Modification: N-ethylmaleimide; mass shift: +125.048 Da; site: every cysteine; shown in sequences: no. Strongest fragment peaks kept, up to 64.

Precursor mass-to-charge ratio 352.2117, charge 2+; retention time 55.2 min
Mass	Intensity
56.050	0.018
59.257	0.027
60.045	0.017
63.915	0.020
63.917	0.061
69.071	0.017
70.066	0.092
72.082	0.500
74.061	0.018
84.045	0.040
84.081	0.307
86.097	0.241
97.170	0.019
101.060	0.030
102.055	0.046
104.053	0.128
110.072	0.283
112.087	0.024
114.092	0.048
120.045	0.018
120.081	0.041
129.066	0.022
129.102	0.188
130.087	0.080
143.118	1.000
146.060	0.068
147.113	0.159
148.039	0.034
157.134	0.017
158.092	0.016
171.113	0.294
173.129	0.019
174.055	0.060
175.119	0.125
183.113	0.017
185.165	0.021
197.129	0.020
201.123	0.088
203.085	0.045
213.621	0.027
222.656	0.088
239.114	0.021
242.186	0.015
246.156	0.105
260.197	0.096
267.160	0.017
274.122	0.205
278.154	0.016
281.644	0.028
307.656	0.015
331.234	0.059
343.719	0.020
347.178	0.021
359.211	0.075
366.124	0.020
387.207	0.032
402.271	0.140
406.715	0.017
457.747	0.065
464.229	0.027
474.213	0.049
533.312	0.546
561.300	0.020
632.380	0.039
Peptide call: AVMAAIK
Est. probability: 0.99
Elemental formula: C31H58N8O8S
Intensity explained: 68%
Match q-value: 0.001
Protein: Isoleucine--tRNA ligase, cytoplasmic (IleRS, Q8MSW0)
Protein's organism: Drosophila melanogaster
Precursor neutral mass: 702.409 Da
Residues the ladder does not order: none
Explained peaks: 143.118 a2, 533.312 y5, 72.082 V immonium, 84.081 K-NH3 immonium, 171.113 b2, 86.097 L/I immonium, 274.122 int MAA, 129.102 y1-H2O, 147.113 y1, 402.271 y4, 104.053 M immonium, 260.197 y2, 130.087 y1-NH3, 331.234 y3, 203.085 int MA, 632.380 y6, 387.207 int MAAI, 267.160 y5^2+, 242.186 y2-H2O

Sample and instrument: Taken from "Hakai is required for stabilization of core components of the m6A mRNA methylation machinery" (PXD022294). Biological source: Drosophila melanogaster. Conditions of this sample: strain: S2R+; material: cells; genotype: control knockdown (lacZ dsRNA). Peptides were generated by digestion with trypsin. These are HCD spectra acquired on Q Exactive Plus.